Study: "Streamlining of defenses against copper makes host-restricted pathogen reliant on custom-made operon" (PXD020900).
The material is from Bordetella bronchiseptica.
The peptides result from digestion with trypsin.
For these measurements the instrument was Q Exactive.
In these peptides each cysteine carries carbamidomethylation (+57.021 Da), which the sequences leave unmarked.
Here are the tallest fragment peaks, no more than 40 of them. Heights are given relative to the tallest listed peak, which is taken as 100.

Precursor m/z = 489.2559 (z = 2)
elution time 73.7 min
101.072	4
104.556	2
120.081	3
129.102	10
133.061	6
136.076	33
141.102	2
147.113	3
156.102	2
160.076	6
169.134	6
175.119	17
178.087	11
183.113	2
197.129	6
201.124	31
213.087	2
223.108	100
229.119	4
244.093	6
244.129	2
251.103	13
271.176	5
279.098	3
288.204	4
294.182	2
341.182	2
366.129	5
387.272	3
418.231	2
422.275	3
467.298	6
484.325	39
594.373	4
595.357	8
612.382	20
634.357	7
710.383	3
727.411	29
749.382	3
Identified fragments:
m/z 101.072: immonium Q
m/z 136.076: immonium Y
m/z 169.134: internal-PV-CO
m/z 175.119: y(1)+
m/z 197.129: internal-PV
m/z 223.108: a(2)+
m/z 244.093: internal-DQ
m/z 251.103: b(2)+
m/z 271.176: y(2)-NH3+
m/z 279.098: internal-YD
m/z 288.204: y(2)+
m/z 366.129: b(3)+
m/z 387.272: y(3)+
m/z 467.298: y(4)-NH3+
m/z 484.325: y(4)+
m/z 595.357: y(5)-NH3+
m/z 612.382: y(5)+
m/z 710.383: y(6)-NH3+
m/z 727.411: y(6)+
Call: SYDQPVIR (secure)
Molecular formula: C43H68N12O14; Monoisotopic mass: 976.4978 Da; Error: -0.6 ppm; Share of listed intensity explained: 74%; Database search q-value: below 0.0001; Measured neutral mass: 976.497 Da; Stretches of unproven order: S1-Y2